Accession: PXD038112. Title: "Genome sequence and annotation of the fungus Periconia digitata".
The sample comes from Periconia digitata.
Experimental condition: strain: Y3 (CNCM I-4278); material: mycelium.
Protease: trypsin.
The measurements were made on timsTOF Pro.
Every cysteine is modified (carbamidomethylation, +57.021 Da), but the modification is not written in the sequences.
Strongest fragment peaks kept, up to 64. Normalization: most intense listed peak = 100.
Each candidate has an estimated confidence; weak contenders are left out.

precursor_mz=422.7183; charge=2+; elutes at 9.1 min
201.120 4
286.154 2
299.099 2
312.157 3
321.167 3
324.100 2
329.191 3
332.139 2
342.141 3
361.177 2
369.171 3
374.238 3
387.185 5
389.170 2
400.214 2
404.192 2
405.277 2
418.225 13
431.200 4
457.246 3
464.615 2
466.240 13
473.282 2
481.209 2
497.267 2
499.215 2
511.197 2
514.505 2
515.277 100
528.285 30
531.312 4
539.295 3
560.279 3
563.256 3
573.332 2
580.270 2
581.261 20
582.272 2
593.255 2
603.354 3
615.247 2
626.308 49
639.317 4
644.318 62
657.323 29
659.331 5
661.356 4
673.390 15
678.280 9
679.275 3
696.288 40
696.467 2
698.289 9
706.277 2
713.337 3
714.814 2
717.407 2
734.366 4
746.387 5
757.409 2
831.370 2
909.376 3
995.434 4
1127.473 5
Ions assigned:
mz,ion
418.225,y4
515.277,y5
644.318,y6
201.120,b2
400.214,y4-H2O
497.267,y5-H2O
626.308,y6-H2O
369.171,internal PPSS
Sequence: SLEPPSSK
Reliability: 0.98
PTMs: none
Formula: C36H61N9O14
Monoisotopic mass: 843.4338 Da
Share of listed intensity explained: 45%
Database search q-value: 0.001
Protein: calcium/calmodulin-dependent protein kinase (PDIGIT_LOCUS2111, A0A9W4U7H5)
Species: Periconia digitata
Measured neutral mass: 843.422 Da
Likely also present: WEAQPGR (2+, m/z 422.20): y3 329.191, y4 457.246, y5 528.285, y6 657.323